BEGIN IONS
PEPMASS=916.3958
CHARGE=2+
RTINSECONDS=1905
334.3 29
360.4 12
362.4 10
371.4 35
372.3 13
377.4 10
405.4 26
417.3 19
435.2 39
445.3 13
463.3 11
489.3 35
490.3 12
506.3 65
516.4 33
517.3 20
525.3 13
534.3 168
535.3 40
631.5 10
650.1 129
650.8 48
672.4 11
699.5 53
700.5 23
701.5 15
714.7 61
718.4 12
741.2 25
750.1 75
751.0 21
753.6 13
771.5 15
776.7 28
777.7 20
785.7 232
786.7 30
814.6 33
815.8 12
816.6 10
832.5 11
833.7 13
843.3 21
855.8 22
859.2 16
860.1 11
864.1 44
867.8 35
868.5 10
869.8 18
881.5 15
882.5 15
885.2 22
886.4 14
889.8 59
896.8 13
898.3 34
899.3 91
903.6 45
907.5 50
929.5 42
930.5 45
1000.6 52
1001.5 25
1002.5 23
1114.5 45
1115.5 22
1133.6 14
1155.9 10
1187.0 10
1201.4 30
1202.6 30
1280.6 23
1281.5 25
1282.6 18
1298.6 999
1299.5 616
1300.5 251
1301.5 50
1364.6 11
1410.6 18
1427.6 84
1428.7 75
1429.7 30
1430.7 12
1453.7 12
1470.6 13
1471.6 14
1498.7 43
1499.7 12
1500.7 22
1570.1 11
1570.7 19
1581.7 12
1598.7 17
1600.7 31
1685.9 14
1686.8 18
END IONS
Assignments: 334.3 (b3), 405.4 (b4), 506.3 (a5), 516.4 (b5-H2O), 534.3 (b5), 535.3 (b5 isotope), 650.1 (y11^2), 699.5 (y5), 750.1 (y13^2), 785.7 (y14^2), 903.6 (b9), 907.5 (prec-H2O^2), 929.5 (y7), 1114.5 (y9), 1280.6 (y11-H2O), 1281.5 (y11-NH3), 1282.6 (y11-NH3 isotope), 1298.6 (y11), 1299.5 (y11 isotope), 1427.6 (y12), 1428.7 (y12 isotope), 1498.7 (y13), 1499.7 (y13 isotope)
Top hit: VYAAEPSNADDC[+71.0371]YQSK - high
Modified residues: propionamide on C12
Elemental formula: C77H114N20O30S
Error: +2.2 ppm
Explained intensity: 61%
Cleavages seen: 7 of 15
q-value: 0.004
Observed mass: 1830.777 Da
Residues whose order the peaks leave open: V1-Y2, P6-S7, N8-A9, C12-K16

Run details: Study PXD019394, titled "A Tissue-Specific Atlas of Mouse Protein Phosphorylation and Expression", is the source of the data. The sample comes from Mus musculus. Part of a tissue atlas of mouse protein expression and phosphorylation across nine tissues. These runs hold brain protein expression profiled by GeLC-MS, with 12 gel slices, and testis phosphoproteome profiled by SCX fractionation and IMAC enrichment, with 12 fractions each injected twice. Experimental condition: run type: fraction series; material: brain; extract: whole proteome, in-gel tryptic digest; fraction: 9. The proteins had been digested by trypsin. Which instrument and fragmentation? LTQ Orbitrap and CID. Expect fragment mass errors of up to 0.5 m/z.